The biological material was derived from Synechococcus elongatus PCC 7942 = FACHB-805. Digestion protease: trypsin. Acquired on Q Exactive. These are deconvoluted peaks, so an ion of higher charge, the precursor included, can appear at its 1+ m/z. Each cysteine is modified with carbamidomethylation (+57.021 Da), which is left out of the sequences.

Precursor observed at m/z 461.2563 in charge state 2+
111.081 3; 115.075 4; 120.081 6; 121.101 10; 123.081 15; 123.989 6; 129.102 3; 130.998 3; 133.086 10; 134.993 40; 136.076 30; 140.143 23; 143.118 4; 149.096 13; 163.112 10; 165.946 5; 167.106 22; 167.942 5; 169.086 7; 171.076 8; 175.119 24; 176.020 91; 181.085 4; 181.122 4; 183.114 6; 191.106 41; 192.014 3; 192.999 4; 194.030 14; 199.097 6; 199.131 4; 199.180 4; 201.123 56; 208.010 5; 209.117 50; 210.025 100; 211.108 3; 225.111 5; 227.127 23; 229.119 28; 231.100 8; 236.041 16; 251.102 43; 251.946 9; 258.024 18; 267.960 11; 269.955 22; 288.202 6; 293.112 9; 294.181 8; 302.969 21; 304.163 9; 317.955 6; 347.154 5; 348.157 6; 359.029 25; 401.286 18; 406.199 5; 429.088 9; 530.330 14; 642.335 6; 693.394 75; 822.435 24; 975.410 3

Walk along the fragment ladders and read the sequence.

Precursor m/z 461.2563 at 2+ works out to 920.498 Da neutral mass.

y fragments, read from the C-terminus, starting with one water and one proton (19.018):
y1 175.119: +156.101 = R
y2 288.202: +113.083 = L/I
y3 401.286: +113.084 = L/I
y4 530.330: +129.044 = E
y5 693.394: +163.064 = Y
y6 822.435: +129.041 = E
MH+ exceeds the last y ion by 99.07, corresponding to V

The match is the peptide VEYELIR. Its calculated mass is 920.497 Da. Caveat: nothing in these steps tells L from I.

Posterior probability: 0.99
Fragment annotation: 136.08: Y immonium | 175.12: y1 | 201.12: a2 | 211.11: b2-H2O | 229.12: b2 | 288.20: y2 | 401.29: y3 | 406.20: YEL internal | 530.33: y4 | 693.39: y5 | 822.44: y6